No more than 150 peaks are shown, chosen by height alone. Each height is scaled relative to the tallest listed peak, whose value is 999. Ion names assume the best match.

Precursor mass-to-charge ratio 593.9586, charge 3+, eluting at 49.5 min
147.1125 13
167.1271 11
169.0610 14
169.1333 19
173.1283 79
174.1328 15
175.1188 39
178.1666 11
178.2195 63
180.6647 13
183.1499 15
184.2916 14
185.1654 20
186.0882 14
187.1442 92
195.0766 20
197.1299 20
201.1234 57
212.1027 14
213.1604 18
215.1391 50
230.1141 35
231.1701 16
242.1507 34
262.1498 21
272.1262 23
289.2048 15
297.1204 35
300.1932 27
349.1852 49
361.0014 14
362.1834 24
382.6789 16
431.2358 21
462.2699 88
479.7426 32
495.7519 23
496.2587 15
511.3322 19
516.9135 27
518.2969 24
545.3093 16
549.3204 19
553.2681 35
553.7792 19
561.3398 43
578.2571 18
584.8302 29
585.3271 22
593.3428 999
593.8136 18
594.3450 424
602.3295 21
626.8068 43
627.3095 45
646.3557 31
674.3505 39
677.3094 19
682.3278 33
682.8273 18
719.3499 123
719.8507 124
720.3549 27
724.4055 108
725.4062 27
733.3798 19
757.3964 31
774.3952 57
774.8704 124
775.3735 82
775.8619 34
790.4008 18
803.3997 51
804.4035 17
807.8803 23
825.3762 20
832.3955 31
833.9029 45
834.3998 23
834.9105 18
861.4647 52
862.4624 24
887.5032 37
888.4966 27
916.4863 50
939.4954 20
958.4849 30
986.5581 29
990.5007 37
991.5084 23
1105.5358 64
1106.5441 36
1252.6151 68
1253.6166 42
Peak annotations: [(774.8704, "y13-NH3 2+"), (719.8507, "y12 2+ isotope"), (719.3499, "y12 2+"), (724.4055, "y6"), (187.1442, "a2"), (462.2699, "y4"), (775.3735, "y13-NH3 2+ isotope"), (173.1283, "int LS-CO"), (1252.6151, "y10"), (1105.5358, "y9"), (201.1234, "int LS"), (861.4647, "y7"), (215.1391, "b2"), (349.1852, "y3"), (627.3095, "y10 2+ isotope"), (833.9029, "y14 2+"), (561.3398, "y5"), (626.8068, "y10 2+"), (1253.6166, "y10 isotope"), (175.1188, "y1"), (990.5007, "y8"), (1106.5441, "y9 isotope"), (230.1141, "int TQ"), (553.2681, "y9 2+"), (682.3278, "y11-NH3 2+"), (300.1932, "int VLS"), (720.3549, "y12 2+ 2nd isotope"), (725.4062, "y6 isotope"), (862.4624, "y7 isotope"), (834.3998, "y14 2+ isotope"), (495.7519, "y8 2+"), (991.5084, "y8 isotope"), (431.2358, "y7 2+"), (262.1498, "y2"), (197.1299, "b2-H2O"), (185.1654, "int VL-CO"), (825.3762, "y14-NH3 2+"), (213.1604, "int VL"), (682.8273, "y11-NH3 2+ isotope"), (174.1328, "int LS-CO isotope"), (212.1027, "int TQ-H2O"), (186.0882, "int QG")]
First choice: ITQGQFDEHYVLSSR (0.99)
Precursor mass error: -2.7 ppm | Matched intensity: 42% | Bond coverage: 13 of 14 | Source protein: Creatine kinase S-type, mitochondrial (CKMT2, P17540) | Location: 150-164 | Order not fixed by the main ion series: G4-Q5

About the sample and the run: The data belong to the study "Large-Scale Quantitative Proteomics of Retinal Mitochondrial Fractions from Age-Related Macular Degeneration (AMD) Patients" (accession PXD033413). Organism of origin: Homo sapiens. Experimental condition: material: retinal pigment epithelium, organelle-enriched fraction; clinical group: no AMD (Minnesota Grading System stage 1). Cleaved with trypsin. Spectrometer: Orbitrap Fusion Lumos.